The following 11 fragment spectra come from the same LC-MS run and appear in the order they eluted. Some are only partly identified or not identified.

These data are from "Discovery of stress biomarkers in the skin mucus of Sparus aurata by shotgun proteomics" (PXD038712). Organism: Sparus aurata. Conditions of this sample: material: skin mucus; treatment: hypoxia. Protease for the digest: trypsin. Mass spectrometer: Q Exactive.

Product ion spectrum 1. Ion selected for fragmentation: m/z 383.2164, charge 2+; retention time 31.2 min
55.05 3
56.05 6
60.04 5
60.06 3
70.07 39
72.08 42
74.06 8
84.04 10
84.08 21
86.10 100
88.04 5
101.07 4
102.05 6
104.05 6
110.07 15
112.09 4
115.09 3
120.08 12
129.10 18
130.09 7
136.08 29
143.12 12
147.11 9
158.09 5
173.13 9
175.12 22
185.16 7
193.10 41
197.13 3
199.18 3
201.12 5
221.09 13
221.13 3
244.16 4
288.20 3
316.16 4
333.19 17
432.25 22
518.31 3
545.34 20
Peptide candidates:
  GYLVSAR (very high, 99%)
Precursor error: +0.2 ppm | Intensity explained: 58% | Protein: Glutamate--cysteine ligase regulatory subunit (gclm, A0A671VHV3) | Location: 266-272 | Stretches of unproven order: G1-Y2, S5-A6
Peak identities: 175.12: y1; 333.19: y3; 432.25: y4; 545.34: y5; 221.09: b2; 158.09: y1-NH3; 193.10: a2; 60.04: S immonium; 72.08: V immonium; 86.10: L/I immonium; 112.09: R-NH3 immonium; 136.08: Y immonium

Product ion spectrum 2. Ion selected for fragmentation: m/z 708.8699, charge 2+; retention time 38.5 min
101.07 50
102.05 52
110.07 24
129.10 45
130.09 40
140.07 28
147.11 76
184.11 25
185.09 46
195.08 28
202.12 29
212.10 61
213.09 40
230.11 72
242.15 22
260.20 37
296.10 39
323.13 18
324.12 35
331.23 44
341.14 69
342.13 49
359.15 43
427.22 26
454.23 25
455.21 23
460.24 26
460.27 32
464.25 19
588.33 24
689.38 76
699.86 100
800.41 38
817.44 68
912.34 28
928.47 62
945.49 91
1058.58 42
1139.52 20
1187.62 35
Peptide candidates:
  QTEIQQTQEALK (very high, 99%)
Precursor error: -0.3 ppm | Intensity explained: 81% | Protein: Uncharacterized LOC115592673 (LOC115592673, A0A671VE07) | Location: 344-355 | Stretches of unproven order: Q1-T2
Peak identities: 147.11: y1; 260.20: y2; 331.23: y3; 460.27: y4; 588.33: y5; 689.38: y6; 817.44: y7; 945.49: y8; 1058.58: y9; 1187.62: y10; 230.11: b2; 359.15: b3; 129.10: y1-H2O; 130.09: y1-NH3; 800.41: y7-NH3; 928.47: y8-NH3; 464.25: y8-H2O++; 212.10: b2-H2O; 213.09: b2-NH3; 341.14: b3-H2O; 342.13: b3-NH3; 454.23: b4-H2O; 455.21: b4-NH3; 1139.52: b10-H2O; 101.07: a1; 202.12: a2; 699.86: parent-H2O++; 242.15: int(IQ); 102.05: E immonium

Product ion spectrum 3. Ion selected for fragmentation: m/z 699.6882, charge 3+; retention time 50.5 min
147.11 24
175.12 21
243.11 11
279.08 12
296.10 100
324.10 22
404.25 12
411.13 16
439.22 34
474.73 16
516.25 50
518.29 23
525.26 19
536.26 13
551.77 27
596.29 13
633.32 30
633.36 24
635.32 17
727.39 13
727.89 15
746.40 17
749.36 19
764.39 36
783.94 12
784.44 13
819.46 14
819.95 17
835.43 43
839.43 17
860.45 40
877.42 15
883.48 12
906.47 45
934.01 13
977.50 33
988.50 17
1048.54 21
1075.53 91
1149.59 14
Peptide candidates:
  AAQHQVNQATAAAAMTQSAVK (very high, 99%)
Precursor error: -0.2 ppm | Intensity explained: 49% | Protein: Muscleblind-like splicing regulator 1 (MBNL1, A0A671Y1R1) | Location: 329-349 | Stretches of unproven order: A1-Q5, T16-Q17, S18-V20
Peak identities: 147.11: y1; 404.25: y4; 633.36: y6; 764.39: y7; 835.43: y8; 906.47: y9; 977.50: y10; 1048.54: y11; 1149.59: y12; 536.26: b5; 635.32: b6; 749.36: b7; 877.42: b8; 439.22: b8++; 474.73: b9++; 525.26: b10++; 596.29: b12++; 516.25: b10-H2O++; 551.77: b11-H2O++; 243.11: int(NQ)

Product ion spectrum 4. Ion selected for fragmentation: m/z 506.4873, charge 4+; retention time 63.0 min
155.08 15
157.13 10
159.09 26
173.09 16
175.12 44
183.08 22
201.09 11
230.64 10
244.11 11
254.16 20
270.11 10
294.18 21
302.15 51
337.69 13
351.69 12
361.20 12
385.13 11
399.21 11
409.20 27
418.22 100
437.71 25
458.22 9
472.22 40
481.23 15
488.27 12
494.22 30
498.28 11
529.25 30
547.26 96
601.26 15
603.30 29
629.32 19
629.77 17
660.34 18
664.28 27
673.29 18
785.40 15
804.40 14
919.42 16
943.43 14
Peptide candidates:
  EASDPRPHDVDGSLEGWR (high, 90%)
Precursor error: +0.5 ppm | Intensity explained: 62% | Protein: F-actin-capping protein subunit alpha (CAPZA2, A0A671V8Q1) | Location: 120-137 | Stretches of unproven order: E1-A2, S3-V10, G12-S13
Peak identities: 175.12: y1; 361.20: y2; 418.22: y3; 547.26: y4; 660.34: y5; 804.40: y7; 919.42: y8; 201.09: b2; 529.25: y4-H2O; 183.08: b2-H2O; 270.11: b3-H2O; 385.13: b4-H2O; 494.22: b9-H2O++; 601.26: b11-H2O++; 629.77: b12-H2O++; 673.29: b13-H2O++; 173.09: a2; 244.11: int(GW); 254.16: int(PR); 488.27: int(PRPH); 603.30: int(PRPHD); 159.09: W immonium
Likely interfering peptide: LAQSSGWGVMVSHR, 3+, precursor 505.59. Ions: 399.21: y3; 498.28: y4; 629.32: y5; 785.40: y7

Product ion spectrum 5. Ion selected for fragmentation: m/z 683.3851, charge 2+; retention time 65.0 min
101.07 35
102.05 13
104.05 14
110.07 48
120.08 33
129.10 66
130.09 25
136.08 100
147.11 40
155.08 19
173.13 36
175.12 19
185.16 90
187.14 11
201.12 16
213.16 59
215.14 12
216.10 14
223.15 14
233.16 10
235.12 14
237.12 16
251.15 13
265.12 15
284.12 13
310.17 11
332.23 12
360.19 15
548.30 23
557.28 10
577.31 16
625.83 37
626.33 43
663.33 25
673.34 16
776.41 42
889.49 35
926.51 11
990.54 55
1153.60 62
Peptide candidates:
  VLYTLLDSEGKK (very high, 99%)
Precursor error: +0.4 ppm | Intensity explained: 62% | Protein: Receptor-interacting serine/threonine-protein kinase 3-like (LOC115586810, A0A671YB67) | Location: 511-522 | Stretches of unproven order: V1-L2, S8-E9, G10-K11
Peak identities: 147.11: y1; 332.23: y3; 548.30: y5; 663.33: y6; 776.41: y7; 889.49: y8; 990.54: y9; 1153.60: y10; 577.31: y10++; 213.16: b2; 129.10: y1-H2O; 130.09: y1-NH3; 185.16: a2; 187.14: int(TL-CO); 215.14: int(TL); 237.12: int(YT-CO); 265.12: int(YT); 102.05: E immonium; 136.08: Y immonium

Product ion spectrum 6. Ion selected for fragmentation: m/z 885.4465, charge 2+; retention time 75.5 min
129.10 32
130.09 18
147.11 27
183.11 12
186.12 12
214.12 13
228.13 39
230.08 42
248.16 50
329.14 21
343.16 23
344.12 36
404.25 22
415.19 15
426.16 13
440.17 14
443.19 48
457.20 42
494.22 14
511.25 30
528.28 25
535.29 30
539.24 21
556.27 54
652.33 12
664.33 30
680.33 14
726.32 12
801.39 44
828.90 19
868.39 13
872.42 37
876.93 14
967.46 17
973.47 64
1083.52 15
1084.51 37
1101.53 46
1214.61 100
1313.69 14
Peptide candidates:
  INDNVLQTAHEMGVTK (very high, 99%)
Precursor error: +0.4 ppm | Intensity explained: 88% | Protein: GDP-L-fucose synthase (GFUS, A0A671VRG1) | Location: 146-161 | Stretches of unproven order: G13-V14
Peak identities: 147.11: y1; 248.16: y2; 404.25: y4; 535.29: y5; 664.33: y6; 801.39: y7; 872.42: y8; 973.47: y9; 1101.53: y10; 1214.61: y11; 1313.69: y12; 828.90: y15++; 228.13: b2; 343.16: b3; 457.20: b4; 556.27: b5; 129.10: y1-H2O; 130.09: y1-NH3; 1083.52: y10-H2O; 1084.51: y10-NH3; 440.17: b4-NH3; 539.24: b5-NH3; 652.33: b6-NH3; 528.28: a5; 876.93: parent-NH3++; 186.12: int(NV-CO); 214.12: int(NV); 230.08: int(ND); 329.14: int(DNV); 344.12: int(NDN); 443.19: int(NDNV)

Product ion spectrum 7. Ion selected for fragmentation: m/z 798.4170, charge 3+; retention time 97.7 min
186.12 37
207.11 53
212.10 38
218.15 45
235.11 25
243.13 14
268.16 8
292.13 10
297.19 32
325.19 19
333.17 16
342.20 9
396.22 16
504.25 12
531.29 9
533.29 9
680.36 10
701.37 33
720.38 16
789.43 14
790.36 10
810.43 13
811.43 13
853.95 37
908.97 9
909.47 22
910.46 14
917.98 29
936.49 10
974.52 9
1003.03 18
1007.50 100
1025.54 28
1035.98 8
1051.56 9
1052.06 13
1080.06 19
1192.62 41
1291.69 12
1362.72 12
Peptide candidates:
  AYGPGLQSSGLAVGKPTEFTVDAK (very high, 99%)
Precursor error: +0.7 ppm | Intensity explained: 81% | Protein: Filamin A (flna, A0A671TIY6) | Location: 719-742 | Stretches of unproven order: A1-Y2, S9-L11, G14-K15, P16-E18, T20-V21, A23-K24
Peak identities: 218.15: y2; 333.17: y3; 533.29: y5; 680.36: y6; 1007.50: y9; 504.25: y9++; 1192.62: y11; 1291.69: y12; 1362.72: y13; 810.43: y16++; 853.95: y17++; 917.98: y18++; 974.52: y19++; 1003.03: y20++; 1051.56: y21++; 701.37: y21+++; 1080.06: y22++; 720.38: y22+++; 235.11: b2; 292.13: b3; 908.97: y18-H2O++; 909.47: y18-NH3++; 207.11: a2; 186.12: int(GK); 212.10: int(GPG); 268.16: int(PGL); 325.19: int(GPGL); 396.22: int(PGLQ); 1052.06: y21++ iso1

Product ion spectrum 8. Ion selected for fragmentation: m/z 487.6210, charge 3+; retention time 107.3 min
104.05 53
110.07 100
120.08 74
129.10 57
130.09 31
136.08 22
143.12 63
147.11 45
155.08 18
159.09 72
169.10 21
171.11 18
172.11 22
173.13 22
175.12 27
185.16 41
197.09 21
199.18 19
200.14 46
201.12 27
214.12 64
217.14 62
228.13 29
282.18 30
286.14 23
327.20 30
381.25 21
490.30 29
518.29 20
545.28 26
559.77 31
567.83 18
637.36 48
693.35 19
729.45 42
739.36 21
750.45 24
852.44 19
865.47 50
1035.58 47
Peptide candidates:
  IAQAVTLTVAQAFK (low, 60%)
Peak identities: 147.11: y1; 129.10: y1-H2O; 130.09: y1-NH3; 120.08: F immonium

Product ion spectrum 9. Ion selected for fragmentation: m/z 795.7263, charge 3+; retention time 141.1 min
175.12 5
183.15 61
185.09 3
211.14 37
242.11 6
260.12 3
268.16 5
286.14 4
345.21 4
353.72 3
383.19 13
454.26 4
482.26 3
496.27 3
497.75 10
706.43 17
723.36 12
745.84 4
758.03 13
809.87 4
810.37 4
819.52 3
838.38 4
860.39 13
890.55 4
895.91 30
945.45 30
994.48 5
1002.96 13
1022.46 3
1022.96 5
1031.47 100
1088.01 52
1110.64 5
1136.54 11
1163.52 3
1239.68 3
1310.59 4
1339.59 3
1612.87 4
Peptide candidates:
  LPIGDVATQYFADRDLFC(cam)AGR (very high, 99%)
Precursor error: -0.5 ppm | Intensity explained: 88% | Protein: T-complex protein 1 subunit eta (CCT7, A0A671TU70) | Location: 313-333 | Stretches of unproven order: Y10-D13, L16-G20
Peak identities: 175.12: y1; 723.36: y6; 838.38: y7; 994.48: y8; 497.75: y8++; 745.84: y12++; 809.87: y13++; 860.39: y14++; 895.91: y15++; 945.45: y16++; 1002.96: y17++; 1031.47: y18++; 1088.01: y19++; 1136.54: y20++; 758.03: y20+++; 211.14: b2; 496.27: b5; 1163.52: y10-NH3; 1310.59: y11-NH3; 1022.46: y18-H2O++; 1022.96: y18-NH3++; 183.15: a2; 268.16: int(PIG); 286.14: int(IGD); 383.19: int(PIGD); 482.26: int(PIGDV); 810.37: y13++ iso1

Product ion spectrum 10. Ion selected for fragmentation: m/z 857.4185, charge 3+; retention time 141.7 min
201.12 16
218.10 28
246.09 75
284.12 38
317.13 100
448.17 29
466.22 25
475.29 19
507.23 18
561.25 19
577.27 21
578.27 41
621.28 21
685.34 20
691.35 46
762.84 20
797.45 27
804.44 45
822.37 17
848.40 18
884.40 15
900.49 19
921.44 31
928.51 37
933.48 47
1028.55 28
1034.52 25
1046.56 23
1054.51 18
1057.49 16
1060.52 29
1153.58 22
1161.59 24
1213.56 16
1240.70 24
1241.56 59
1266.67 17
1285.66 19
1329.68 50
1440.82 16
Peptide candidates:
  YRDHLYTYEPADIEILASNMR (very high, 99%)
Precursor error: +2.5 ppm | Intensity explained: 54% | Protein: Anterior gradient 1 (agr1, A0A671VTW1) | Location: 135-155 | Stretches of unproven order: Y1-L5, T7-E9, P10-A11, S18-R21
Peak identities: 507.23: y4; 578.27: y5; 691.35: y6; 804.44: y7; 933.48: y8; 1046.56: y9; 1161.59: y10; 1329.68: y12; 685.34: b5; 848.40: b6; 1241.56: b9; 621.28: b9++; 762.84: b12++; 1028.55: y9-H2O; 466.22: b7-H2O++; 1213.56: a9; 218.10: int(NM-CO); 246.09: int(NM); 284.12: int(PAD)

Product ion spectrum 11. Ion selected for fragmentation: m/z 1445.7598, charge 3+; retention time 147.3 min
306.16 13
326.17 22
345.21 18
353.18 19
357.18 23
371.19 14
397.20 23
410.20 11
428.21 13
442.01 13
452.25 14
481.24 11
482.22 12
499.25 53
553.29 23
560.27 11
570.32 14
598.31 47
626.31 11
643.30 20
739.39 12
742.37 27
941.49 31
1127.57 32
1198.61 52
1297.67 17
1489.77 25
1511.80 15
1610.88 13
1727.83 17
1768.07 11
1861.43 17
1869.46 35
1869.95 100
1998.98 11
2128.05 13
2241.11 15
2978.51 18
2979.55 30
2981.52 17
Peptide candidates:
  AAVEQVPVEAYTVPLSQAEILQEGSDVTLVAWGTQIHVMR (high, 90%)
Precursor error: +7.4 ppm | Intensity explained: 71% | Protein: 2-oxoisovalerate dehydrogenase subunit beta, mitochondrial (BCKDHB, A0A671WER6) | Location: 246-285 | Stretches of unproven order: A1-E4, P7-V13, P14-Q22, G24-D26, T28-L29, G33-V38, M39-R40
Peak identities: 306.16: y2; 941.49: y8; 1127.57: y9; 1198.61: y10; 1297.67: y11; 1511.80: y13; 1610.88: y14; 1869.95: y17; 1998.98: y18; 2978.51: y27; 1489.77: y27++; 1869.46: y34++; 371.19: b4; 499.25: b5; 598.31: b6; 353.18: b4-H2O; 481.24: b5-H2O; 482.22: b5-NH3; 570.32: a6; 326.17: int(PVE); 357.18: int(VEQ); 397.20: int(PVEA); 428.21: int(AVEQ); 560.27: int(PVEAY); 626.31: int(PLSQAE)